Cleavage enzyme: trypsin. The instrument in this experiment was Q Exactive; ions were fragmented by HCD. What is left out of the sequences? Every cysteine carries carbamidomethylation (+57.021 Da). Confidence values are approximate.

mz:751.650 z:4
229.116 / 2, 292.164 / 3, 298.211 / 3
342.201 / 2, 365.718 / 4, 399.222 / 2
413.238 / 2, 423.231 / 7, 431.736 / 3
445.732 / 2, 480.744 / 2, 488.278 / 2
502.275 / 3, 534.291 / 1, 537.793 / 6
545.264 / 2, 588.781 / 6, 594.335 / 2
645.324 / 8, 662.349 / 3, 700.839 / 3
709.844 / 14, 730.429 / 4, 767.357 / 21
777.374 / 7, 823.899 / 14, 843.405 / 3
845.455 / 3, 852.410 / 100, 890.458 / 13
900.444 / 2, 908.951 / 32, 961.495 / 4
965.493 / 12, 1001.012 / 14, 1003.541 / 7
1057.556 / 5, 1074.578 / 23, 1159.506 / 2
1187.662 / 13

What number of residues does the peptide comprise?
The peptide has 26 residues.

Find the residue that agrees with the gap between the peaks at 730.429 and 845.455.
The residue matching the gap of 115.026 is aspartate (D), residue mass 115.027.

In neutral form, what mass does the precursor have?
Computed: 3002.571 Da. Method: (m/z − 1.00728) × 4.

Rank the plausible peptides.
YKELQDIIAILGLDELSEDDRQTVAR
Match confidence: 99%

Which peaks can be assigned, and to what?
ion	m/z
y6	730.43
y6++	365.72
y7	845.46
y7++	423.23
y8++	480.74
y9++	545.26
y10++	588.78
y11++	645.32
y12++	709.84
y13++	767.36
y14++	823.90
y15++	852.41
y16++	908.95
y17++	965.49
y18++	1001.01
y19++	1057.56
b2	292.16
b4	534.29
b5	662.35
b6	777.37
b7	890.46
b7++	445.73
b8	1003.54
b8++	502.28
b9	1074.58
b9++	537.79
b10	1187.66
b10++	594.34
y12-H2O++	700.84
y15-H2O++	843.41
y16-NH3++	900.44
int. DI	229.12
int. IIA	298.21
int. DII	342.20
int. LGLD	399.22
int. DIIA	413.24

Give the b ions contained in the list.
b2, b4, b5, b6, b7, b8, b9 and b10.